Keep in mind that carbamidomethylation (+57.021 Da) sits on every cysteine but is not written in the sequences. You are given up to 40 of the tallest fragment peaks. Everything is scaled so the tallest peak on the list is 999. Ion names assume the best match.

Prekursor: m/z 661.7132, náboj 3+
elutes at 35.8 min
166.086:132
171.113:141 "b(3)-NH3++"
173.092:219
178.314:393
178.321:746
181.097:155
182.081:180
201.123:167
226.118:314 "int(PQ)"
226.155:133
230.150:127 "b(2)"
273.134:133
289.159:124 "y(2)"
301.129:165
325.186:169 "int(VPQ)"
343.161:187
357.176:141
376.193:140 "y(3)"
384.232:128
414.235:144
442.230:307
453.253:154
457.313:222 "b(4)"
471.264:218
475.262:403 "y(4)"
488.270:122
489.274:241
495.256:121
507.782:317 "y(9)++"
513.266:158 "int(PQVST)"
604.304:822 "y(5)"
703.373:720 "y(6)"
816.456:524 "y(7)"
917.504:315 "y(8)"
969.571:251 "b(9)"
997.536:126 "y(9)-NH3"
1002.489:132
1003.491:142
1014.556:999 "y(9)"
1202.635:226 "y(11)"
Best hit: TKKVPQVSTPTLVEVSRN
How sure: 99%
Lower-ranked matches: n/a
Molecular formula: C86H151N25O28
Calculated monoisotopic mass: 1982.1160 Da
Error: +0.9 ppm
Intensity explained: 58%
Cleavages seen: 11 of 17
Protein: Albumin (ALB, P02768)
Organism: Homo sapiens
Neutral mass: 1982.118 Da
Termini: one end was not made by the enzyme

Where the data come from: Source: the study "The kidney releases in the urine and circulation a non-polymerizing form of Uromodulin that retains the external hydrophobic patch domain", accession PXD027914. In terms of species, the sample is from Homo sapiens. The study asks whether a non-polymerizing form of uromodulin that keeps the external hydrophobic patch (THP+EHP) exists in urine and serum. Uromodulin was immunoprecipitated from human urine (after removing polymerizing THP) or from serum and digested with trypsin or chymotrypsin to map its C terminus by LC-MS/MS with different fragmentation modes. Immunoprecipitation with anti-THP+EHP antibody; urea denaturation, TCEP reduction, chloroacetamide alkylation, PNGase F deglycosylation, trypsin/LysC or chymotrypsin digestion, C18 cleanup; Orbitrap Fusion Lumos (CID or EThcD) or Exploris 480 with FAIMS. Conditions of this sample: method: Orbitrap Fusion Lumos, chymotrypsin digest, EThcD. The digest was prepared with chymotrypsin. The method of fragmentation was HCD.